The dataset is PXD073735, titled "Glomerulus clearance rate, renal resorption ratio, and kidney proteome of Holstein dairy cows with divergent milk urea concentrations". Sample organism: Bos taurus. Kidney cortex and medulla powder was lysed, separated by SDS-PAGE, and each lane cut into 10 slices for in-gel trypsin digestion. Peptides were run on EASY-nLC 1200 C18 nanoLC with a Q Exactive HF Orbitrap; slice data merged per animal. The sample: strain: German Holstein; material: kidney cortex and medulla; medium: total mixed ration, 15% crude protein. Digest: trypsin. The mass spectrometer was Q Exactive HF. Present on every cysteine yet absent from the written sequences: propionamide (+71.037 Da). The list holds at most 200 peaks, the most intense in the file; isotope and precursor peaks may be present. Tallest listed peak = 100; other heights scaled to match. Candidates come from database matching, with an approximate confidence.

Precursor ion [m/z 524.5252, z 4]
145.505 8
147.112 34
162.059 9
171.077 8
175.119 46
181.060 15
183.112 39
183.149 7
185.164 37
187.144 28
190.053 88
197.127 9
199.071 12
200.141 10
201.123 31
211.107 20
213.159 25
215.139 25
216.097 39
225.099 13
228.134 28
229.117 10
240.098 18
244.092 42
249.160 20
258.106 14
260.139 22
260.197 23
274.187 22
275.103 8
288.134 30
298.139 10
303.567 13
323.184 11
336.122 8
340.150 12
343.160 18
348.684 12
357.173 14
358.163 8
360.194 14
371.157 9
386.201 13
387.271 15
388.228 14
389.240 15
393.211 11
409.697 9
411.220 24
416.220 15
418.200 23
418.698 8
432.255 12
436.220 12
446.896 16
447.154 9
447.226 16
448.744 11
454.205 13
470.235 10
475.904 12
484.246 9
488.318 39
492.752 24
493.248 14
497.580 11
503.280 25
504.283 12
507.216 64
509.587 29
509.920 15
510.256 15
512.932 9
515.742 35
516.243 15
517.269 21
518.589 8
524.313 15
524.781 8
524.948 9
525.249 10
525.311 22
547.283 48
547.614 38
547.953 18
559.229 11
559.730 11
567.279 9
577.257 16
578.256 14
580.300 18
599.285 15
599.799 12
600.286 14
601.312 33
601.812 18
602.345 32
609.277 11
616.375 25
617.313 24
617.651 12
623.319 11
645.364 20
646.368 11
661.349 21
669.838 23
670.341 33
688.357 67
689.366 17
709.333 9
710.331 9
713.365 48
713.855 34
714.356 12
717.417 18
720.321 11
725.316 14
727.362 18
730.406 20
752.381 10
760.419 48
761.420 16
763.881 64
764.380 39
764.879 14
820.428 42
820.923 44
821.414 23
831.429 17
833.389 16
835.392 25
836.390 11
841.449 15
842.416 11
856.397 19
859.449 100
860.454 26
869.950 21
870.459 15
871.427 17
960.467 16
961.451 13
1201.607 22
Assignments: 763.88 (y14²⁺) | 713.37 (y13²⁺) | 547.28 (y15³⁺) | 175.12 (y1) | 820.92 (y15²⁺ iso1) | 820.43 (y15²⁺) | 764.38 (y14²⁺ iso1) | 547.61 (y15³⁺ iso1) | 601.31 (y11²⁺) | 670.34 (y12²⁺ iso1) | 509.59 (y14³⁺) | 228.13 (b2) | 669.84 (y12²⁺) | 274.19 (y2) | 1201.61 (y11) | 517.27 (y4) | 869.95 (y16²⁺) | 211.11 (b2-NH3) | 645.36 (y5) | 580.30 (y16³⁺) | 601.81 (y11²⁺ iso1) | 343.16 (internal NEV) | 547.95 (y15³⁺ iso2) | 831.43 (y7) | 960.47 (y8) | 446.90 (y12³⁺) | 870.46 (y16²⁺ iso1) | 509.92 (y14³⁺ iso1) | 510.26 (y14³⁺ iso2) | 416.22 (y7²⁺) | 357.17 (b3) | 388.23 (y3) | 764.88 (y14²⁺ iso2) | 340.15 (b3-NH3) | 475.90 (y13³⁺) | 623.32 (y17³⁺) | 323.18 (y5²⁺) | 646.37 (y5 iso1) | 200.14 (a2)
Leading candidate: LNEVITSHGAIEADKENVR
Assignment confidence: 0.99
Matched intensity: 32%; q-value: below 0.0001; Order taken from the database: L1-N2, G9-I11, A13-D14